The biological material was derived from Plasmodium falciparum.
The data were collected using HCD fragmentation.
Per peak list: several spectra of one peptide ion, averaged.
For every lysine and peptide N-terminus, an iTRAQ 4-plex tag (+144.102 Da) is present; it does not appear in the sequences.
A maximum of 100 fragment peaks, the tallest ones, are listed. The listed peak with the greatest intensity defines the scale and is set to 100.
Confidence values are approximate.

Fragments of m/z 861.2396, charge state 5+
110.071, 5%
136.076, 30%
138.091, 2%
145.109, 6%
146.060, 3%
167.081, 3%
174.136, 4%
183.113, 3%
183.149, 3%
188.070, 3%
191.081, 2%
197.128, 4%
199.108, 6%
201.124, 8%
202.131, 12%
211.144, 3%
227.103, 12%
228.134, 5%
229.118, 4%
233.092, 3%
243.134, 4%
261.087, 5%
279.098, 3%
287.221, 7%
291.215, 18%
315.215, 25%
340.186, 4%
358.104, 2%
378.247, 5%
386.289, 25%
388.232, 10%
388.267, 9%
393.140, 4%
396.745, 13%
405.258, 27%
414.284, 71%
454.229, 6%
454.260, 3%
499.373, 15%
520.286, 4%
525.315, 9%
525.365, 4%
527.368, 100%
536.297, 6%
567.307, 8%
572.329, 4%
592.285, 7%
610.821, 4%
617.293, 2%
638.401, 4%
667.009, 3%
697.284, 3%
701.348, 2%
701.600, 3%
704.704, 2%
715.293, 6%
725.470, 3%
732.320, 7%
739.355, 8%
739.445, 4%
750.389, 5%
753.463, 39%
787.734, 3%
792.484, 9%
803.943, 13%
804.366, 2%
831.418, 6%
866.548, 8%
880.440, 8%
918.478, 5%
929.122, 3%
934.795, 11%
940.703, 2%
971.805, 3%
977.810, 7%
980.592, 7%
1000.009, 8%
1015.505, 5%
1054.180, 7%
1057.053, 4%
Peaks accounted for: 110.071: H immonium, 136.076: Y immonium, 145.109: cleaved tag, 174.136: a1, 183.149: internal LP-28, 199.108: internal PE-28, 201.124: internal DL-28, 202.131: b1, 211.144: internal LP, 227.103: internal PE, 228.134: internal LN, 229.118: internal DL, 243.134: internal EL, 279.098: internal YD, 287.221: a2, 291.215: y1, 315.215: b2, 340.186: internal LPE, 386.289: a3, 388.232: y2-17, 393.140: internal NYD, 396.745: y4^2, 405.258: y2, 414.284: b3, 454.229: internal PELN, 454.260: y5^2, 499.373: a4, 520.286: y3, 527.368: b4, 536.297: y10^3, 567.307: y7^2, 610.821: y8^2, 617.293: internal DKDN, 667.009: y13^3, 704.704: y14^3, 725.470: a6, 732.320: internal PELNYD, 750.389: y15^3, 753.463: b6, 792.484: y4, 803.943: y10^2, 831.418: y17^3, 866.548: b7, 880.440: y18^3, 918.478: y12^2, 934.795: y19^3, 977.810: y20^3, 980.592: b8, 1000.009: y13^2, 1015.505: y21^3
Best match: GLVLPELNYDLEYFNEHLYNDKNSPEDKDNK (0.99)
Modified residues: only the fixed ones | Formula: C182[13C]12H293N45[15N]4O61 | Calculated mass: 4301.1616 Da | Intensity explained: 83% | Backbone bonds with an ion: 24 of 30 | From protein: Serine-repeat antigen protein 5 (SERA5, Q9TY95) | Protein's organism: Plasmodium falciparum | Order not shown by the fragments: P5-E6, Y9-D10, N15-E16, N20-D21, K22-N23, P25-E26